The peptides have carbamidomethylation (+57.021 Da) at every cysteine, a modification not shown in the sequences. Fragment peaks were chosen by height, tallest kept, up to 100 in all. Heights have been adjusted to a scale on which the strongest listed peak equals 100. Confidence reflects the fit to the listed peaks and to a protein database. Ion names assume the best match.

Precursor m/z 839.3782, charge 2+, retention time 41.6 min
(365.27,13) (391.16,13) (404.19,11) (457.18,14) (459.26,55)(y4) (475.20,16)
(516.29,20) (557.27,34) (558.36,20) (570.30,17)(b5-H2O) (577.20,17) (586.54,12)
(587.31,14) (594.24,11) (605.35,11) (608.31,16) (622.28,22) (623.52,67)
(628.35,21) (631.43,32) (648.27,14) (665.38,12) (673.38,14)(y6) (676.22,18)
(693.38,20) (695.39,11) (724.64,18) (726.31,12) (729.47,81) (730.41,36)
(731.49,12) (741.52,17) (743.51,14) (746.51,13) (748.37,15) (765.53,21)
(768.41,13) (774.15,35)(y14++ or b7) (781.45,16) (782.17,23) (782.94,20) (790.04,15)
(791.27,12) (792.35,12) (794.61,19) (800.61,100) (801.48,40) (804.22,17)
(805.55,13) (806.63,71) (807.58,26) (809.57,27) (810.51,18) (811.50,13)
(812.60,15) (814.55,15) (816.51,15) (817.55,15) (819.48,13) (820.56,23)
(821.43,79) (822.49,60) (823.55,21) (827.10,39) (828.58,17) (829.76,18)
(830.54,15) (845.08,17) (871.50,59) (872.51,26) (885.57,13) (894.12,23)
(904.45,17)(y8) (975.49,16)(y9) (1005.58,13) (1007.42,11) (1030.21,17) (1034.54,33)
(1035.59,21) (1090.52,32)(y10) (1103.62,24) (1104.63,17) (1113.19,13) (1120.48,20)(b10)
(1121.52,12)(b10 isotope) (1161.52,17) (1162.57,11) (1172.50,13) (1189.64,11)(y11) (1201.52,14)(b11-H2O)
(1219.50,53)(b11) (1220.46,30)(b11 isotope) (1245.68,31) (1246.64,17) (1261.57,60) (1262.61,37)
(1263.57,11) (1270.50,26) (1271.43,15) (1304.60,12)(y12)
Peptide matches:
1. MELDVDAACDVPSQK (confidence 90%)
Modified residues: only the fixed ones
Calculated monoisotopic mass: 1676.7386 Da
Precursor error: +2.0 ppm
Share of listed intensity explained: 14%
Protein match: Pherophorin domain-containing protein (CHLRE_05g238687v5, A0A2K3DT09)
Protein positions: 92-106
Neutral mass: 1676.742 Da

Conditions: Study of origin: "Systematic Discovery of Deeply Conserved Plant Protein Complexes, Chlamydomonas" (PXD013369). Species sampled: Chlamydomonas reinhardtii. Sample conditions: run type: fraction series; material: whole cells; fraction: 50. The peptides result from digestion with trypsin. Frag. method: CID. Low-resolution MS/MS; allow 0.5 m/z on fragment masses.